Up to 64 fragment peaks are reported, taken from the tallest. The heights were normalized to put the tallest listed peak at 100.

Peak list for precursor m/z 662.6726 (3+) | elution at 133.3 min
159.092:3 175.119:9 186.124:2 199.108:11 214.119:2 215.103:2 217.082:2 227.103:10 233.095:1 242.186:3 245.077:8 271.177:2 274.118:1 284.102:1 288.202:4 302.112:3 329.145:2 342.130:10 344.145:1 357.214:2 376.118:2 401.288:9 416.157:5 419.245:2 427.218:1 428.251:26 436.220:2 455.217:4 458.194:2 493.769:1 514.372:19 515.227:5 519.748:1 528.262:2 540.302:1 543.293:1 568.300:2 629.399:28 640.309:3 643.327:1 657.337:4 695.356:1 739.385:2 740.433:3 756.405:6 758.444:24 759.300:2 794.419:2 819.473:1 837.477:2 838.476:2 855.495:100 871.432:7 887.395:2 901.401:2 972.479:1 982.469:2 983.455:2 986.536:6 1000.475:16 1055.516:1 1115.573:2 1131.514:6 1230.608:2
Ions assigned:
* 855.495 = y(7)
* 629.399 = y(5)
* 428.251 = y(7)++
* 758.444 = y(6)
* 514.372 = y(4)
* 1000.475 = b(8)
* 199.108 = int PE-CO
* 227.103 = int PE
* 342.130 = int PED
* 175.119 = y(1)
* 401.288 = y(3)
* 245.077 = int DE
* 871.432 = b(7)
* 986.536 = y(8)
* 1131.514 = b(9)
* 756.405 = b(6)
* 416.157 = int DWN
* 515.227 = int DWNV
* 288.202 = y(2)
* 455.217 = int PEDL
* 657.337 = b(5)
* 159.092 = imm W
* 302.112 = int DW
* 242.186 = b(2)
* 740.433 = y(6)-H2O
* 640.309 = b(5)-NH3
* 186.124 = int NV-CO
* 1115.573 = y(9)
* 215.103 = int VD
* 214.119 = int NV
* 983.455 = b(8)-NH3
* 1230.608 = y(10)
* 838.476 = y(7)-NH3
* 419.245 = y(7)-H2O++
* 568.300 = int PEDLL
* 982.469 = b(8)-H2O
* 436.220 = b(7)++
* 376.118 = int DEM
* 217.082 = int DE-CO
* 271.177 = y(2)-NH3
* 837.477 = y(7)-H2O
* 739.385 = b(6)-NH3
* 329.145 = int NVD
* 357.214 = b(3)
* 427.218 = b(7)-H2O++
* 972.479 = a(8)
* 543.293 = b(4)
* 344.145 = int VDE
* 274.118 = int DW-CO
* 493.769 = y(8)++
ID: LKDWNVDEMPEDLLLR (99%)
Theoretical neutral mass: 1984.9928 Da
Error: +1.6 ppm
Backbone bonds with an ion: 14 of 15
From protein: Ubiquitin-like domain-containing protein (LtaPh_2522800, A0A640KJV3)
Residues: 183-198
Order not shown by the fragments: L1-K2

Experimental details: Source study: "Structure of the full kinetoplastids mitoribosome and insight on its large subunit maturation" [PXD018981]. Species in the dataset: Leishmania tarentolae and Trypanosoma cruzi cruzi. The proteins were cleaved with trypsin. Instrument: Q Exactive.